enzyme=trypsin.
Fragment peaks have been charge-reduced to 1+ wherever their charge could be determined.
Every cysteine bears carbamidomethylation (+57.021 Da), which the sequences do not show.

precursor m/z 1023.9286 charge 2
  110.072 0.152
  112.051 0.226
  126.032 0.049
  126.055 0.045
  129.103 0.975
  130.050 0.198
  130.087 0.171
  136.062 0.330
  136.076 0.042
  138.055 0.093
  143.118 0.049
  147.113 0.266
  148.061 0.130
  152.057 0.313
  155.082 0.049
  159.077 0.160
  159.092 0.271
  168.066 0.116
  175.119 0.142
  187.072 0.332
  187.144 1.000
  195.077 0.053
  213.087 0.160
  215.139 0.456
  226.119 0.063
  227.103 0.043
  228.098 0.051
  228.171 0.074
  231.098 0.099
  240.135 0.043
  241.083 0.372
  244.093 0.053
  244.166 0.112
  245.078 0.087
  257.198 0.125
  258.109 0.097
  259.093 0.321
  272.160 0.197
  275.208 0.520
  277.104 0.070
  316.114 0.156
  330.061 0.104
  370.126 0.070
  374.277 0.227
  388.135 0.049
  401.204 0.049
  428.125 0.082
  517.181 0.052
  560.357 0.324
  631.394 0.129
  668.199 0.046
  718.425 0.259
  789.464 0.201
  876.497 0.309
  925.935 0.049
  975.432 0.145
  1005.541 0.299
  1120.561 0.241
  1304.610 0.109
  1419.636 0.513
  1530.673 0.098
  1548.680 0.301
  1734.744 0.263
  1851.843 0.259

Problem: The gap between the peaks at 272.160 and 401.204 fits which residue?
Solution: Spacing 129.044 -> glutamate (E), residue mass 129.043.

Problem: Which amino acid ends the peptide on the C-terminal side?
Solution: Lysine, written K.

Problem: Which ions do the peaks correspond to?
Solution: 147.113 -> y1, 275.208 -> y2, 374.277 -> y3, 560.357 -> y4, 631.394 -> y5, 718.425 -> y6, 789.464 -> y7, 876.497 -> y8, 1005.541 -> y9, 1120.561 -> y10, 215.139 -> b2, 272.160 -> b3, 401.204 -> b4, 129.103 -> y1-H2O, 130.087 -> y1-NH3, 257.198 -> y2-H2O, 1304.610 -> y12-H3PO4, 1419.636 -> y13-H3PO4, 1548.680 -> y14-H3PO4, 1734.744 -> y16-H3PO4, 187.144 -> a2, 244.166 -> a3, 159.077 -> int(SA), 187.072 -> int(GE), 228.171 -> int(VK), 231.098 -> int(EE-CO), 241.083 -> int(EE-H2O), 245.078 -> int(ED), 259.093 -> int(EE), 316.114 -> int(GEE), 159.092 -> Imm-W

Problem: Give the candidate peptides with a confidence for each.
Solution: TLGEEDS[+79.9663]DDESASAWVKK [99%]

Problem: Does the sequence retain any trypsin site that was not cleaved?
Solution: 1, namely after K17.

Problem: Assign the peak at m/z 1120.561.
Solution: m/z 1120.561: y10, the last 10 residues (DESASAWVKK), charge 1+.

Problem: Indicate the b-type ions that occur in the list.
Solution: b2, b3 and b4.